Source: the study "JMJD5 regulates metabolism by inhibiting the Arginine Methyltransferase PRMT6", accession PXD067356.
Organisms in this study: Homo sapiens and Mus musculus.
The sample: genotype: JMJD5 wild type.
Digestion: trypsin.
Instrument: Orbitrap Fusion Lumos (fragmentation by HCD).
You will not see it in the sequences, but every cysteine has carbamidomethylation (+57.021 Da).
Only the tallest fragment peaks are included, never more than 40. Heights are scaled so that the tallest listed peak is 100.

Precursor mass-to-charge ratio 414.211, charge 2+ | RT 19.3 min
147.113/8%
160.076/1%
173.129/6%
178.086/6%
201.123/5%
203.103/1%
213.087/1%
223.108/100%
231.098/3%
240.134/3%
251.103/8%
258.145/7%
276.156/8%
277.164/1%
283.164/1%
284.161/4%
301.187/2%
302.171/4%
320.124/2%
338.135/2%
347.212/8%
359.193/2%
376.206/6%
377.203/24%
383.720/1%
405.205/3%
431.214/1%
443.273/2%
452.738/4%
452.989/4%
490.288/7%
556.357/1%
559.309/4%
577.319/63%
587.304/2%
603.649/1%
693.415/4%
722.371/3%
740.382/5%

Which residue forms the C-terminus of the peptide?
K, lysine.

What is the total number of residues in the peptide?
The peptide has 7 residues.

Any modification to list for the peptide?
None to report.

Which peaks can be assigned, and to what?
223.11: a2 | 577.32: y5 | 377.20: y3 | 147.11: y1 | 276.16: y2 | 251.10: b2 | 490.29: y4 | 258.15: y2-18 | 173.13: int SI-28 | 740.38: y6 | 201.12: int SI | 302.17: int SIT | 559.31: y5-18 | 284.16: int SIT-18 | 231.10: int TE | 405.21: precursor-18^2 | 722.37: y6-18 | 359.19: y3-18 | 320.12: b3-18 | 338.14: b3 | 431.21: int SITE | 203.10: int TE-28 | 213.09: int TE-18

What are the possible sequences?
* SYSITEK, probability 0.99

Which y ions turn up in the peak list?
y1, y2, y3, y4, y5 and y6.

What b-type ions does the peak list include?
b2 and b3.

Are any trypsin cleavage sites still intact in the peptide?
Missed sites: 0.

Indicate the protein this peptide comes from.
Ribosomal protein S6 kinase delta-1 (RPS6KC1, Q96S38, Homo sapiens), residues 760 to 766.